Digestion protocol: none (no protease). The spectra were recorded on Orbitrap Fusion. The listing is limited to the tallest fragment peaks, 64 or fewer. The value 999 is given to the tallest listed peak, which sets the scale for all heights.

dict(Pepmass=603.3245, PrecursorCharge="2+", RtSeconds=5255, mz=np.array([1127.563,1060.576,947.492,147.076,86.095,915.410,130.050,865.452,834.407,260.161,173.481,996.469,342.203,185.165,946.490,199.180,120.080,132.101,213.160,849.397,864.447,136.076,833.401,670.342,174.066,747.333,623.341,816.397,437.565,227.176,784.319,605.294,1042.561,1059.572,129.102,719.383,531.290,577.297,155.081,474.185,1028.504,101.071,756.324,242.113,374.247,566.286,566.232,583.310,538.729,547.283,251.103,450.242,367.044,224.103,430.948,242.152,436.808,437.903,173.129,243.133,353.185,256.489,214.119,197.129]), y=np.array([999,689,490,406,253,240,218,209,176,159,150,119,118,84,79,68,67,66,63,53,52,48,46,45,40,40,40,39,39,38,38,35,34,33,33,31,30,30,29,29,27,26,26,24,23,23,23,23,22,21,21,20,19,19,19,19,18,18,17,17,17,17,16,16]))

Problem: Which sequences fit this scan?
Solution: LLDPGSSYLLQ, probability 99%

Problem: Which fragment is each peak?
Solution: 86.095 (Imm-L/I) | 101.071 (Imm-Q) | 130.050 (y(1)-NH3) | 136.076 (Imm-Y) | 147.076 (y(1)) | 199.180 (a(2)) | 224.103 (internal PGS-H2O) | 227.176 (b(2)) | 242.113 (internal PGS) | 242.152 (y(2)-H2O) | 243.133 (y(2)-NH3) | 260.161 (y(2)) | 342.203 (b(3)) | 583.310 (b(6)) | 605.294 (internal PGSSYL) | 623.341 (y(5)) | 670.342 (b(7)) | 833.401 (b(8)) | 864.447 (y(8)) | 946.490 (b(9)) | 1059.572 (b(10))

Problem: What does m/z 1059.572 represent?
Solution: Assignment for m/z 1059.572: b(10), i.e. the first 10 residues (LLDPGSSYLL), charge 1+.